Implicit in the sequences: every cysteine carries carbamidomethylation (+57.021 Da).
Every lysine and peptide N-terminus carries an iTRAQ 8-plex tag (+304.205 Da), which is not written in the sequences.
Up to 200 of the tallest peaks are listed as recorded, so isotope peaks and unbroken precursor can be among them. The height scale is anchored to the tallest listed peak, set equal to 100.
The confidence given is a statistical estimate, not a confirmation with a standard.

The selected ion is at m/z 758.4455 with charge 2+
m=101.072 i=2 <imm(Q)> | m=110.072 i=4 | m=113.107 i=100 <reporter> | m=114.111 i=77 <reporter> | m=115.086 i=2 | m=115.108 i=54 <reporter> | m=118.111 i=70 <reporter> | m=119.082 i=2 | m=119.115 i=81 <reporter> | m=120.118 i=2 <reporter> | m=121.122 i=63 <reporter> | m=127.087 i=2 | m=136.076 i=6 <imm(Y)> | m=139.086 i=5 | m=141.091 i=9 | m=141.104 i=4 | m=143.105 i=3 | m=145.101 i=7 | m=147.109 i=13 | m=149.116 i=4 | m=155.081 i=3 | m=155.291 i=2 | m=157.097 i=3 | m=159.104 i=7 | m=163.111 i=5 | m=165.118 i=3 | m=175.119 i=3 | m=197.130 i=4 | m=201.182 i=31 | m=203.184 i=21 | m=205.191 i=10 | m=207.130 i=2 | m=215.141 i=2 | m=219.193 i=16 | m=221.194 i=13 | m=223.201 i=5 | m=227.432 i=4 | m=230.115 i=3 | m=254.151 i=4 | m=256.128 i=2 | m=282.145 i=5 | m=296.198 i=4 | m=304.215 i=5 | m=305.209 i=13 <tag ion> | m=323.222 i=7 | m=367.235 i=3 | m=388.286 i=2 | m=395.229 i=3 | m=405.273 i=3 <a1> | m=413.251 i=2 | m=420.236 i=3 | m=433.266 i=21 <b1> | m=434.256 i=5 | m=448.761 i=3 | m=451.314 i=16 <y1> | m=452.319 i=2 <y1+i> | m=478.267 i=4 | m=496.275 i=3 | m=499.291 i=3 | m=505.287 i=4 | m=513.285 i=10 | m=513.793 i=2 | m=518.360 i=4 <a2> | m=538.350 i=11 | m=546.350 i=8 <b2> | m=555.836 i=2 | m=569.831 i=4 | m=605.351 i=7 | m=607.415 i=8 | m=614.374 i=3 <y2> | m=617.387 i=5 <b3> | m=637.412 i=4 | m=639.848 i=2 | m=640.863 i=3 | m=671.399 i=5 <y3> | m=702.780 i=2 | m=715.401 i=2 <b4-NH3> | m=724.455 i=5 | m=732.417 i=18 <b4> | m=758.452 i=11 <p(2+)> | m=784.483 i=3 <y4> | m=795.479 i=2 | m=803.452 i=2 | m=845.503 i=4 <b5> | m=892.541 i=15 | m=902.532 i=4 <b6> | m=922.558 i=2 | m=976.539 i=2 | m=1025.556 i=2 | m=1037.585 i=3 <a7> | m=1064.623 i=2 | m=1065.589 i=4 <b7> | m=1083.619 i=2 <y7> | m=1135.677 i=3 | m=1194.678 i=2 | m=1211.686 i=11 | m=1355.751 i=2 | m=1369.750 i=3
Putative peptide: QLADIGYK (confidence 99%)
Error: -10.1 ppm
Matched intensity: 62%
Bonds covered: 7 of 7
Protein: Cytochrome c oxidase assembly factor COX14 (COX14, A0A452DU43)
Residues: 6-13
Species: Capra hircus
Precursor neutral mass: 1514.876 Da

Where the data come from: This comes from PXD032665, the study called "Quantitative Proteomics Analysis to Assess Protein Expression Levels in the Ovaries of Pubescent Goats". Organism of origin: Capra hircus. The protease used was trypsin. Instrument for these spectra: Q Exactive HF.